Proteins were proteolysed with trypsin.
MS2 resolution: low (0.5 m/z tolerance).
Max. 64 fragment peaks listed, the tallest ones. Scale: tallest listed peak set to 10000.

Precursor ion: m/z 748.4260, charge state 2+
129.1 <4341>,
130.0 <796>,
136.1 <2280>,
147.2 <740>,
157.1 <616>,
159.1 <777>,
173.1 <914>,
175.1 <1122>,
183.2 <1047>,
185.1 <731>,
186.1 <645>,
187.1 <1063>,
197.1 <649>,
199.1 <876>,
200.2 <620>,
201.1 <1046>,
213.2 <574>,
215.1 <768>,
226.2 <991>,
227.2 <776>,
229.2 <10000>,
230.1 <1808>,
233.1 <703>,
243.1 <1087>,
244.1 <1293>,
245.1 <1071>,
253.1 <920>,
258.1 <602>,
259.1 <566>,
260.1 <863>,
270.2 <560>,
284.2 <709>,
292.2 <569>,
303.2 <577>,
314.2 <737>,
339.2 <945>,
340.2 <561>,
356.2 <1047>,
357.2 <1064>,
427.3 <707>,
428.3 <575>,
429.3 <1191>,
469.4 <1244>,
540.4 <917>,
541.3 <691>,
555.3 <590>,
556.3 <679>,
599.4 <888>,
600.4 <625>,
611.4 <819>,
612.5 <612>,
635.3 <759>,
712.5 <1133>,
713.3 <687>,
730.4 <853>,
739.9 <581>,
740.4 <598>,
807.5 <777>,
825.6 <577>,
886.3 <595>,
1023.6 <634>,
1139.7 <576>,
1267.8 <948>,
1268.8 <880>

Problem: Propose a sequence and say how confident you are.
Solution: NKIIAATIENAQPI, probability 99%

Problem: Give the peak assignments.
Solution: 229.2 is y2 +PI, 357.2 is y3 +Q, 428.3 is y4 +A, 243.1 is b2 +NK, 356.2 is b3 +I, 469.4 is b4 +I, 540.4 is b5 +A, 611.4 is b6 +A, 712.5 is b7 +T, 825.6 is b8 +I, 1139.7 is b11 +ENA, 1267.8 is b12 +Q, 226.2 is b2-NH3, 807.5 is b8-H2O, 215.1 is a2, 339.2 is b3-NH3 or y3-H2O, 713.3 is b7 13C, 1268.8 is b12 13C

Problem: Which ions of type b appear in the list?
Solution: b2, b3, b4, b5, b6, b7, b8, b11 and b12.

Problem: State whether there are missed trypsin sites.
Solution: Missed cleavage count: 1; located after K2.

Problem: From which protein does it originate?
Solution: Keratin, type I cytoskeletal 16 (KRT16, P08779), residues 176 to 189.

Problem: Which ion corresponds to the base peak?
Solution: m/z 229.2 is y2: the last 2 residues (PI), charge 1+.